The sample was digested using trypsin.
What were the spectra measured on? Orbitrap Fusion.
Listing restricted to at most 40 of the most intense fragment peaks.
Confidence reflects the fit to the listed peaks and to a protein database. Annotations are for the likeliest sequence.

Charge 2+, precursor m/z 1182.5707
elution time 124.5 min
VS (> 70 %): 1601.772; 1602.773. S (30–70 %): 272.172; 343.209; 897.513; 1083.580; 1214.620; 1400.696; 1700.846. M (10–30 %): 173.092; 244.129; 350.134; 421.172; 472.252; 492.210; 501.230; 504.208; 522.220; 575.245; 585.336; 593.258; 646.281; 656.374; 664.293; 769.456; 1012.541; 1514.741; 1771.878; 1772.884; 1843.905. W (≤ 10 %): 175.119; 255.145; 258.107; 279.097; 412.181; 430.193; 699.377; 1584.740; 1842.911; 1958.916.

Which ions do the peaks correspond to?
  175.119 y1 +R
  272.172 y2 +P
  343.209 y3 +A
  472.252 y4 +E
  585.336 y5 +L
  656.374 y6 +A
  769.456 y7 +L
  897.513 y8 +Q
  1012.541 y9 +D
  1083.580 y10 +A
  1214.620 y11 +M
  1400.696 y12 +W
  1514.741 y13 +N
  1601.772 y14 +S
  1700.846 y15 +V
  1771.878 y16 +A
  1842.911 y17 +A
  173.092 b2 +TA
  244.129 b3 +A
  522.220 b5 +YD
  593.258 b6 +A
  664.293 b7 +A
  255.145 y2-NH3
  1584.740 y14-NH3
  504.208 b5-H2O
  575.245 b6-H2O
  646.281 b7-H2O
  258.107 internal DAA
  279.097 internal YD
  350.134 internal AYD
  421.172 internal AAYD
  1602.773 y14 13C
  1772.884 y16 13C
  1843.905 y17 13C

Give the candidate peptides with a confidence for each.
TAAYDAAVSNWMADQLALEAPR
Assignment confidence: 0.99

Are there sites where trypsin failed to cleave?
No missed cleavages.

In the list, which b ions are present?
b2, b3, b5, b6 and b7.

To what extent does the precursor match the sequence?
Against the calculated m/z of 1182.5681, the error is +2.2 ppm.